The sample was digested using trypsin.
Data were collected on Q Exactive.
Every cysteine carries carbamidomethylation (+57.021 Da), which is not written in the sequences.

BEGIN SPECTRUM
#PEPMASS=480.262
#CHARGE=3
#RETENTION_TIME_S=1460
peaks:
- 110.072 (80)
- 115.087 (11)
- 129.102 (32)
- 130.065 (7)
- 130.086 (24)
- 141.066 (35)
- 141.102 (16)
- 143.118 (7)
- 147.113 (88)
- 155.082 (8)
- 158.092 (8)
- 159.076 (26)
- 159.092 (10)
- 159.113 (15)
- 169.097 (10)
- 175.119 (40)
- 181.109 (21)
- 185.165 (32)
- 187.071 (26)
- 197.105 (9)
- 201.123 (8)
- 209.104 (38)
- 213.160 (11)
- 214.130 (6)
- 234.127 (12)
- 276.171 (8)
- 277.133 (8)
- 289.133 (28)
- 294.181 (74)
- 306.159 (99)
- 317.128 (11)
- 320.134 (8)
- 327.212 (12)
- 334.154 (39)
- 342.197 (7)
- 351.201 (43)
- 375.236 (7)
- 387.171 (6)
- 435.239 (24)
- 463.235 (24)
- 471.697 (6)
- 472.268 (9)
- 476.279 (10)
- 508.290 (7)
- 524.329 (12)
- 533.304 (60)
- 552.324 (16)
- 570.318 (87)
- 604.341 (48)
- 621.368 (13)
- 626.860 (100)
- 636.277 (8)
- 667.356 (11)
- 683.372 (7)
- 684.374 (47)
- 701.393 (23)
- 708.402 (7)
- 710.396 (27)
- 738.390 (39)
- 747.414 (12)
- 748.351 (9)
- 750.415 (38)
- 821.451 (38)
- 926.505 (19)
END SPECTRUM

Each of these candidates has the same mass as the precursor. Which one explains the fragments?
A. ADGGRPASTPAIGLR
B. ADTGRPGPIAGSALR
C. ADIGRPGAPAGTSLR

C - ADIGRPGAPAGTSLR.

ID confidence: confident
What each peak is:
mz,ion
175.119,y(1)
375.236,y(3)
476.279,y(4)
533.304,y(5)
604.341,y(6)
701.393,y(7)
351.201,y(7)++
926.505,y(10)
570.318,y(12)++
626.860,y(13)++
684.374,y(14)++
187.071,b(2)
667.356,b(7)
738.390,b(8)
158.092,y(1)-NH3
342.197,y(7)-H2O++
159.076,a(2)
710.396,a(8)
327.212,IGR internal